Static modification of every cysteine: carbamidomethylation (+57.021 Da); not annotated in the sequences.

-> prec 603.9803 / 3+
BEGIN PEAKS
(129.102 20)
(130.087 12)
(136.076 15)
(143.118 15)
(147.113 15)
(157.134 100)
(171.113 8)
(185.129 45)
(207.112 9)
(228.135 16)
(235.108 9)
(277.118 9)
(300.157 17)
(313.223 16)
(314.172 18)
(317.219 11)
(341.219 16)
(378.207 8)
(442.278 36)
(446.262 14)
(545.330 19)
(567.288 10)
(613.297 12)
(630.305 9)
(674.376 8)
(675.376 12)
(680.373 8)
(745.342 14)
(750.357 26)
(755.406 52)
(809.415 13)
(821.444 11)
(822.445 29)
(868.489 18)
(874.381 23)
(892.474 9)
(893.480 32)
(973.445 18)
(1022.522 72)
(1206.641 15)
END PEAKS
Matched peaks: 147.11 = y1, 613.30 = y5, 750.36 = y6, 129.10 = y1-H2O, 130.09 = y1-NH3, 136.08 = Imm-Y
Best candidate: KPGGIEYTTIHFFGDK 60%; alternatively anything else 40%

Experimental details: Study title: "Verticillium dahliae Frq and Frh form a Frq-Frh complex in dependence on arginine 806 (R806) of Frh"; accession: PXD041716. Derived from Verticillium dahliae JR2. The study tests whether the clock proteins Frq and Frh of the plant pathogenic fungus Verticillium dahliae form a complex, and whether this depends on arginine 806 of Frh. GFP pull-downs from strains expressing Frh-GFP or Frh(R806H)-GFP were compared with a wild-type control carrying free GFP, in three biological replicates. Recorded for this sample: strain: JR2; material: mycelium; medium: simulated xylem medium; time: 2 days; extract: GFP pull-down eluate. Digestion was done with trypsin. Which instrument? Q Exactive HF. Fragment peaks have been charge-reduced to 1+ wherever their charge could be determined.